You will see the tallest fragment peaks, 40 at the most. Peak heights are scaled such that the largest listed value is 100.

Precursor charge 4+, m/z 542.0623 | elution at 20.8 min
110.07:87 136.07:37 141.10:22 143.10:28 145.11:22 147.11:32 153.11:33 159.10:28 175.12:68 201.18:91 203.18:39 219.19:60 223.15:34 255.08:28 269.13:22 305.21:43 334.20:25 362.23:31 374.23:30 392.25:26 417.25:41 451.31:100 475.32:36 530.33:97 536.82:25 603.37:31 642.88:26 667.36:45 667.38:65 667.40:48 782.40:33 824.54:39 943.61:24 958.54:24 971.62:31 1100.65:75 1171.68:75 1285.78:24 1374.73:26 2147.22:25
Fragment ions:
H immonium 110.07
y1 175.12
cleaved tag 305.21
y5 2+ 334.20
b1 392.25
y3 417.25
y4 530.33
y5 667.38
y6 782.40
b2 824.54
a3 943.61
b3 971.62
b4 1100.65
b5 1171.68
Leading candidate: [+304.2054]-SK[+304.2054]FEALVN[+0.9840]HLIER, 95%
Modifications: an iTRAQ 8-plex tag on the N-terminus, an iTRAQ 8-plex tag on K2 and deamidation on N8 | Formula: C84[13C]14H161N25[15N]2O27 | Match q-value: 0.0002 | Neutral mass: 2164.220 Da | Order taken from the database: L6-V7, I11-E12

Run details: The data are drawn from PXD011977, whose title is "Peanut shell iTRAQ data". Source species: Arachis hypogaea. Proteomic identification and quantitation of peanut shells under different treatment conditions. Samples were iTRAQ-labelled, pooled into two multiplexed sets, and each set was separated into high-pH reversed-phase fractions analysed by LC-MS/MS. The sample: run type: fraction series; material: shell; extract: high-pH reversed-phase peptide fraction; itraq channels: mixed treatment conditions. Digestion was done with trypsin. Spectra from TripleTOF 5600.